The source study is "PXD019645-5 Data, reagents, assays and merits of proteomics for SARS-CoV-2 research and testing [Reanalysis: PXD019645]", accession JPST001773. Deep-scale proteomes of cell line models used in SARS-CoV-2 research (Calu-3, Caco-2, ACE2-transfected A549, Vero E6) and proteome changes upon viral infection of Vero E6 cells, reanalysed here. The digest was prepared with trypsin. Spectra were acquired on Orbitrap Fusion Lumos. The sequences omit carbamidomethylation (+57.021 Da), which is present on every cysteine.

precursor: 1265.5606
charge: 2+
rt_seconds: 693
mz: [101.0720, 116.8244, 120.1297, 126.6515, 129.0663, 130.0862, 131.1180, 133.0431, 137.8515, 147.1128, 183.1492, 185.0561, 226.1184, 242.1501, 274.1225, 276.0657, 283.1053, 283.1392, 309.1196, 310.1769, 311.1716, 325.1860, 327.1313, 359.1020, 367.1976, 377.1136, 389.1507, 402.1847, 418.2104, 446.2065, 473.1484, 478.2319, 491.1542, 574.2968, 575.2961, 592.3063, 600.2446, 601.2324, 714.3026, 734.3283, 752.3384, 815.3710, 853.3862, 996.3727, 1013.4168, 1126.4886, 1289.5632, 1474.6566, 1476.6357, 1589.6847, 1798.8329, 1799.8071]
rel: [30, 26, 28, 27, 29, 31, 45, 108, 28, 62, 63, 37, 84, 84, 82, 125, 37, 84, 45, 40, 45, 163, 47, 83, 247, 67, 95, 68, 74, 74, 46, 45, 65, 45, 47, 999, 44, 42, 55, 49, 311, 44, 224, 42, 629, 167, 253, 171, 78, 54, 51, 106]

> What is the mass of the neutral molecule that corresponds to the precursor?
That works out to 2529.107 Da: (m/z − 1.00728) × 2.

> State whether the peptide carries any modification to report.
No, there is none to report.

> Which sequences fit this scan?
GALCDTNPLNGQYICTCPQGYK - 99%

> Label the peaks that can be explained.
101.0720,a2
129.0663,b2
130.0862,y1-NH3
133.0431,imm(C(cam))
147.1128,y1
226.1184,internal PQ
242.1501,b3
274.1225,internal LC
276.0657,internal CD
283.1392,internal PQG
310.1769,y2
325.1860,internal NPL
359.1020,internal CDT-H2O
367.1976,y3
377.1136,internal CDT
389.1507,internal LCD
402.1847,b4
446.2065,internal PQGY
478.2319,y4-NH3
491.1542,internal CDTN
592.3063,y5
600.2446,b6-H2O
752.3384,y6
853.3862,y7
1013.4168,y8
1126.4886,y9
1289.5632,y10
1474.6566,y12
1798.8329,y15

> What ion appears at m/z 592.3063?
m/z 592.3063 = y5; the last 5 residues (PQGYK), charge 1+.

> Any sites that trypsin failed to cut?
No site was missed.

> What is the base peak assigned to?
Identity of m/z 592.3063: y5 - the last 5 residues (PQGYK), charge 1+.

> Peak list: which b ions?
b2, b3 and b4.